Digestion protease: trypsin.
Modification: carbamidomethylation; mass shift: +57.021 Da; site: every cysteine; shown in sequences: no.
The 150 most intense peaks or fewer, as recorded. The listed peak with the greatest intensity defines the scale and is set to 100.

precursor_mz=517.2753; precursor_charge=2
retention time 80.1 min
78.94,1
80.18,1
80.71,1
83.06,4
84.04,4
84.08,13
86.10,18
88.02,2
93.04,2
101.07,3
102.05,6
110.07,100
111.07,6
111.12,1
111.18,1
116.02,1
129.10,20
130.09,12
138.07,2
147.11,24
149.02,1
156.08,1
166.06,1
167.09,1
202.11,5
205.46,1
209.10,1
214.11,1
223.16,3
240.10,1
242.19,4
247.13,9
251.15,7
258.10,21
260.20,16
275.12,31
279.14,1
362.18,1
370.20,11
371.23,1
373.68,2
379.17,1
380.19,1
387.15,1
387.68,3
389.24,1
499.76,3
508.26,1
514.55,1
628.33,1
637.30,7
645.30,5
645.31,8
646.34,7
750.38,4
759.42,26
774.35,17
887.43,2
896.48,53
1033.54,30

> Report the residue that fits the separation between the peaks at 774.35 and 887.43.
Peak-to-peak difference 113.08; matches leucine or isoleucine (L/I), residue mass 113.08.

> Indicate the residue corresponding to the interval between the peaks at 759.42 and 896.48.
The observed gap, 137.06, agrees with the residue mass of histidine (H), 137.06.

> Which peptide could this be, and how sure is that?
* HHLEQELK - 99%

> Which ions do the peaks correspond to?
110.07,immonium H
896.48,y(7)
275.12,b(2)
1033.54,prec
759.42,y(6)
147.11,y(1)
129.10,y(1)-H2O
86.10,immonium L/I
774.35,b(6)
260.20,y(2)
84.08,immonium K-NH3
130.09,y(1)-NH3
370.20,b(3)-H2O
247.13,a(2)
645.31,b(5)
646.34,y(5)
251.15,HL internal
102.05,immonium E
111.07,immonium H iso1
84.04,immonium E-H2O
242.19,y(2)-H2O
101.07,immonium Q
223.16,HL-CO internal
387.68,b(6)²⁺
887.43,b(7)
387.15,EQE internal
380.19,HLE internal
389.24,y(3)
628.33,y(5)-H2O
362.18,HLE-H2O internal